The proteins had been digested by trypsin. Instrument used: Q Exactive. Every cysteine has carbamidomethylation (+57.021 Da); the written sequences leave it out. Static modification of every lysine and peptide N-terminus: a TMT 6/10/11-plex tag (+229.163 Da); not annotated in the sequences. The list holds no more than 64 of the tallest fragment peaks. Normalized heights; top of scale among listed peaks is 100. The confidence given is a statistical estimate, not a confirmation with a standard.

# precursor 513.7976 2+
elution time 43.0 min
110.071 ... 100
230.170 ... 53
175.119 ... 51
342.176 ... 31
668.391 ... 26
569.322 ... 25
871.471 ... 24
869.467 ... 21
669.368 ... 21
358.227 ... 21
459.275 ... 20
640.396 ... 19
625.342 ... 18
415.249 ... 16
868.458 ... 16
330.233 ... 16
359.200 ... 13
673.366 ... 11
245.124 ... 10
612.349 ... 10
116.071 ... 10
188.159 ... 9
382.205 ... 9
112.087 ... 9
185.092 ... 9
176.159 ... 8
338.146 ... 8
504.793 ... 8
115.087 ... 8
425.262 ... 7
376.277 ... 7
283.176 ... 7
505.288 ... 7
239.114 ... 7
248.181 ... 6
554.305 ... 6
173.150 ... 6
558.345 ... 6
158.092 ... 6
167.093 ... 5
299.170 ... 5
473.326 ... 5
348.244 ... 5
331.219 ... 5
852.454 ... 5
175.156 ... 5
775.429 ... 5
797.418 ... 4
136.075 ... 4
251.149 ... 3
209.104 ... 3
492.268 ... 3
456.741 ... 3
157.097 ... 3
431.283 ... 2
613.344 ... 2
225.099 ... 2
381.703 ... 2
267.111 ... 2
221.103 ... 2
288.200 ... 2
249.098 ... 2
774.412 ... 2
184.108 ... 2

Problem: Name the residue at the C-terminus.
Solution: Arginine, i.e. R.

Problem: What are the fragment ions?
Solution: 175.119 y1 | 359.200 y3 | 612.349 y6 | 669.368 y7 | 358.227 b1 | 415.249 b2 | 569.322 b4 | 668.391 b5 | 158.092 y1-NH3 | 245.124 y2-NH3 | 342.176 y3-NH3 | 330.233 a1 | 640.396 a5 | 504.793 prec-H2O²⁺ | 505.288 prec-NH3²⁺ | 112.087 immonium R-NH3 | 230.170 cleaved tag

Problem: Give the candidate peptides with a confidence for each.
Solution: QGPGVPSR
How sure: good